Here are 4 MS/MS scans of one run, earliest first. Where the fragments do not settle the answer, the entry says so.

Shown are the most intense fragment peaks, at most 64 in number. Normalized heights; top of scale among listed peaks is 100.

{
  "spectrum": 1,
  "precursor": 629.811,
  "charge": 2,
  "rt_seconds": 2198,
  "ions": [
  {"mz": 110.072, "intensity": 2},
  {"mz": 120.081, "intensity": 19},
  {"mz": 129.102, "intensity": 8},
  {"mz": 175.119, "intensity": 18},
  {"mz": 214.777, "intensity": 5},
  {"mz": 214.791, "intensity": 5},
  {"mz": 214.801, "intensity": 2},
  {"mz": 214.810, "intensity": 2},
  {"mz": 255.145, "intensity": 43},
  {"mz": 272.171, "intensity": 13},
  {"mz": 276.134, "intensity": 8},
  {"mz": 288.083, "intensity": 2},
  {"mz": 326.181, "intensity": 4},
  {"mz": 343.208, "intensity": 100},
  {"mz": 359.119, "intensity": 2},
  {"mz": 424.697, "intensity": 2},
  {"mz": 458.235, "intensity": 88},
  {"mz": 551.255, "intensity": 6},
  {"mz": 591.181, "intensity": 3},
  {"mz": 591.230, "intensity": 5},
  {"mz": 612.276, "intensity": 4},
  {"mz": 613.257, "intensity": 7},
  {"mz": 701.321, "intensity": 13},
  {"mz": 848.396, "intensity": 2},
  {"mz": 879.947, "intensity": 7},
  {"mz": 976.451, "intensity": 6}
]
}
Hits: no confident match
Measured neutral mass: 1257.607 Da

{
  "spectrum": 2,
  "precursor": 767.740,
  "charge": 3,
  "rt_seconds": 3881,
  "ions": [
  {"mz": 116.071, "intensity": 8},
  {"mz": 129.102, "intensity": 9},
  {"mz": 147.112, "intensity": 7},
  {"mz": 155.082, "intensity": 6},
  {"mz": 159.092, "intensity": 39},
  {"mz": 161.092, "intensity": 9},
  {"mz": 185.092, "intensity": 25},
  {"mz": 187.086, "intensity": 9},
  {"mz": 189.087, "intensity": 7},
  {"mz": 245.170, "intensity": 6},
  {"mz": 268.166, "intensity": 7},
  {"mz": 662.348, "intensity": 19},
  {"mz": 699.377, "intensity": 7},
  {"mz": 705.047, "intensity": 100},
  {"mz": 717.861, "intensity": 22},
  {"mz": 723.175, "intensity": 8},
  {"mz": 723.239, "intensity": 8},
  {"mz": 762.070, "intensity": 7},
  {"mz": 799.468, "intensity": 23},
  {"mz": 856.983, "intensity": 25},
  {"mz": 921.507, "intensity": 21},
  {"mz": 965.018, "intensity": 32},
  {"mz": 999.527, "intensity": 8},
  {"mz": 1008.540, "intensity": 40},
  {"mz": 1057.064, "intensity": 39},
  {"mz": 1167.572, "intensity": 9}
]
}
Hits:
1. STPSSEDSSEVAALSALRPLRK, fairly confident, 90%
Share of listed intensity explained: 70%; Measured neutral mass: 2300.198 Da; Order not shown by the fragments: S1-T2, S8-R21
Peaks accounted for: y1 at 147.112, y15^2 at 799.468, y16^2 at 856.983, y17^2 at 921.507, y18^2 at 965.018, y19^2 at 1008.540, y20^2 at 1057.064, y20^3 at 705.047, b2 at 189.087, y1-18 at 129.102, y19-18^2 at 999.527, a2 at 161.092, precursor-17^3 at 762.070, internal-PS at 185.092

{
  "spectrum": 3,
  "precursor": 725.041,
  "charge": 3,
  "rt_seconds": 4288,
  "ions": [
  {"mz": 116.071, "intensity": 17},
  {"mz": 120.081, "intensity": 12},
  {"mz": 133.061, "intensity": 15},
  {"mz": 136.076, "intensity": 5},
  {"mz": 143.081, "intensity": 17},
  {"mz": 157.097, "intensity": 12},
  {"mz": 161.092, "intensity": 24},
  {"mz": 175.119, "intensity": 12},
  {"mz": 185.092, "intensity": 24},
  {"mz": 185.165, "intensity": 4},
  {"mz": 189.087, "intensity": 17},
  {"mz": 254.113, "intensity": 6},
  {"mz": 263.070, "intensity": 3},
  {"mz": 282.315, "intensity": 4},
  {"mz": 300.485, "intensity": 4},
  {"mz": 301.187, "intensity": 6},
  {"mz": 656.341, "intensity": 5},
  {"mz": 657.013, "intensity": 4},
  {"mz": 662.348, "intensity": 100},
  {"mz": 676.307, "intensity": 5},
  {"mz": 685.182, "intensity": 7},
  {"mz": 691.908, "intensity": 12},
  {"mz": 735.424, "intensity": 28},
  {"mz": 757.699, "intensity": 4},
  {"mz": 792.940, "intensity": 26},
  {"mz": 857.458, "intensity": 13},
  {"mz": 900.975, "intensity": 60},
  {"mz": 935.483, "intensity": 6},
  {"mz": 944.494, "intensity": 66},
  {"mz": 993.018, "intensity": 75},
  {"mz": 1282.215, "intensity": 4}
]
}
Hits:
1. STPSSEDSSEVAALSALRPLR, fairly confident, 90%
Share of listed intensity explained: 82%; Measured neutral mass: 2172.101 Da; Order not shown by the fragments: S1-T2, S9-L20
Peaks accounted for: y1 at 175.119, y13^2 at 691.908, y14^2 at 735.424, y15^2 at 792.940, y16^2 at 857.458, y17^2 at 900.975, y18^2 at 944.494, y19^2 at 993.018, y19^3 at 662.348, b2 at 189.087, y18-18^2 at 935.483, a2 at 161.092, internal-AA at 143.081, internal-PS-28 at 157.097, internal-PS at 185.092

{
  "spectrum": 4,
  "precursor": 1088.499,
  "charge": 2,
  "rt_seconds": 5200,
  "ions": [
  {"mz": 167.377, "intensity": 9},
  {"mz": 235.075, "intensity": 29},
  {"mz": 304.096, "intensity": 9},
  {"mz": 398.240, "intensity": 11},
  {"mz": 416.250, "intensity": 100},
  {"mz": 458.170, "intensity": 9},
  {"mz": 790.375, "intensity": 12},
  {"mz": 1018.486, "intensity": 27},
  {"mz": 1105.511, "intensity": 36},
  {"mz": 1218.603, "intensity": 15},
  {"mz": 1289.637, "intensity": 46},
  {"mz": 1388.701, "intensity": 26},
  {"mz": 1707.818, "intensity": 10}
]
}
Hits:
1. M[Oxidation]SSFGDFVALSDIC[Carbamidomethyl]DVPTAK, fairly confident, 90%
Share of listed intensity explained: 95%; Measured neutral mass: 2174.983 Da; Order not shown by the fragments: M1-S2, S3-F4, G5-F7, D12-I13, C14-V16, P17-K20
Peaks accounted for: y4 at 416.250, y7 at 790.375, y9 at 1018.486, y10 at 1105.511, y11 at 1218.603, y12 at 1289.637, y13 at 1388.701, y16 at 1707.818, b2 at 235.075, y4-18 at 398.240, b3-18 at 304.096

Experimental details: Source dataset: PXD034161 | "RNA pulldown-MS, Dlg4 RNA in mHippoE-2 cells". The sample was obtained from Mus musculus. Sample details: strain: mHippoE-2; material: hippocampal cell line lysate; extract: RNA pulldown, streptavidin-agarose, biotin elution. Peptides were generated by digestion with trypsin. The instrument used was Q Exactive HF.